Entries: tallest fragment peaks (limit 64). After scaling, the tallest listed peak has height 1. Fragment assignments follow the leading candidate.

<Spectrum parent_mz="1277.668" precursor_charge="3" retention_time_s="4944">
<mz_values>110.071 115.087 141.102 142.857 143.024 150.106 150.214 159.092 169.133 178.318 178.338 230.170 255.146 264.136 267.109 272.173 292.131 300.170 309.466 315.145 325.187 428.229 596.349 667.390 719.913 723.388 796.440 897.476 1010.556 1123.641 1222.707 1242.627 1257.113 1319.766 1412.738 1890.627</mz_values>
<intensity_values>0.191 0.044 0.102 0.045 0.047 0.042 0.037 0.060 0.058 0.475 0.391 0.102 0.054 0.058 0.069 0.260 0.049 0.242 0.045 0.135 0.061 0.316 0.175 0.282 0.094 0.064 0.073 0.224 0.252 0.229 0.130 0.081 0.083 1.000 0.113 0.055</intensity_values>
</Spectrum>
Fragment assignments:
y2	272.173
y5	596.349
y6	667.390
y7	796.440
y8	897.476
y9	1010.556
y10	1123.641
y11	1222.707
y12	1319.766
b2	300.170
b3	428.229
b9	1412.738
y2-NH3	255.146
y13-H2O^2	719.913
internal QY-CO	264.136
internal EH	267.109
internal QY	292.131
internal WQ	315.145
internal PLN	325.187
internal YSK(tmt)D	723.388
H immonium	110.071
W immonium	159.092
cleaved tag	230.170
Best hit: IWQYVYSK(tmt)DQLQTFSEEHPVLLTEAPLNPR
Probability: 90%
Also possible: -
Modified residues: a TMT 6/10/11-plex tag on K8; Formula: C174[13C]4H269N42[15N]O51; Backbone bonds with an ion: 12 of 29; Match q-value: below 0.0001; Source protein: Alpha-centractin (ACTR1A, P61163); Position in protein: 89-118; Taxon: Homo sapiens; Residues whose order the peaks leave open: I1-W2, Y4-D9, Q10-H18, P26-N28, P29-R30

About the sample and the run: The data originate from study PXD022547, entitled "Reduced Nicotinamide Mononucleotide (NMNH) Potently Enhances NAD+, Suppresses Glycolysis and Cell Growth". Source species: Homo sapiens. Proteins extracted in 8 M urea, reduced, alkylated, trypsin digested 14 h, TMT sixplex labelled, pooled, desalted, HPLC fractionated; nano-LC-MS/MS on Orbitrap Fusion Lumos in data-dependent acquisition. Sample conditions: material: cultured cells. For digestion, trypsin was used. MS instrument: Orbitrap Fusion Lumos | fragmentation: HCD.